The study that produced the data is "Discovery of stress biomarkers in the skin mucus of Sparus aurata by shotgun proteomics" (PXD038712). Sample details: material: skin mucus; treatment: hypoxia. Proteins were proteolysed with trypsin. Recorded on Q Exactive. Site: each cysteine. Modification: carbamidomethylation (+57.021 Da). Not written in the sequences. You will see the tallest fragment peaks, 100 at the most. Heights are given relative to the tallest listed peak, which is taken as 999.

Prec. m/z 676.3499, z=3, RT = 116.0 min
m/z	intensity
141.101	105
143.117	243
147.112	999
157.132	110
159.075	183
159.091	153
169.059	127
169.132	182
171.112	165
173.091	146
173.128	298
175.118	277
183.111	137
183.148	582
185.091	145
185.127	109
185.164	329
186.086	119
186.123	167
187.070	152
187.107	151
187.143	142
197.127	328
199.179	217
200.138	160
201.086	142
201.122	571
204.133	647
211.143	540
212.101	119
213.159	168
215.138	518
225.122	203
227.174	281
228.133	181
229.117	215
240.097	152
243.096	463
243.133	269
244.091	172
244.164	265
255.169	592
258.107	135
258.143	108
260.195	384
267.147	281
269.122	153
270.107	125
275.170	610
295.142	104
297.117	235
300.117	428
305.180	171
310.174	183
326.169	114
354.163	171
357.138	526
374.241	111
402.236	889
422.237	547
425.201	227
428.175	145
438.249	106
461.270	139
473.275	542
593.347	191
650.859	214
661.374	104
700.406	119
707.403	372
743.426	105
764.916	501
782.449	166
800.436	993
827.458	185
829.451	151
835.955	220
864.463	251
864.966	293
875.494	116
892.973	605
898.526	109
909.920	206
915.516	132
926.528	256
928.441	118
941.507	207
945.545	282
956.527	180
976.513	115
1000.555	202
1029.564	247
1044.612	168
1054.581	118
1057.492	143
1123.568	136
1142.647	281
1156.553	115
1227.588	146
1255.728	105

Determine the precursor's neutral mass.
With 1.00728 as the proton mass, (m/z − 1.00728) × 3 = 2026.028 Da.

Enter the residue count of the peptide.
Its length is 20 residues.

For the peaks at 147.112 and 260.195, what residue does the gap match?
Measured gap 113.083 versus residue mass 113.084: a match to leucine or isoleucine (L/I).

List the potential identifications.
  [+42.0106]-AEGGAADLDTQRGEVAALLK: 99%

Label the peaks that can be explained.
147.112 y1 | 186.086 int GGA | 187.143 y3²⁺ | 243.096 b2 | 244.091 int EGG | 258.107 int AAD | 260.195 y2 | 300.117 b3 | 357.138 b4 | 428.175 b5 | 593.347 y11²⁺ | 650.859 y12²⁺ | 707.403 y13²⁺ | 764.916 y14²⁺ | 800.436 y15²⁺ | 835.955 y16²⁺ | 864.463 y17²⁺ | 864.966 y17²⁺ isotope | 892.973 y18²⁺

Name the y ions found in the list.
y1, y2, y3, y11, y12, y13, y14, y15, y16, y17 and y18.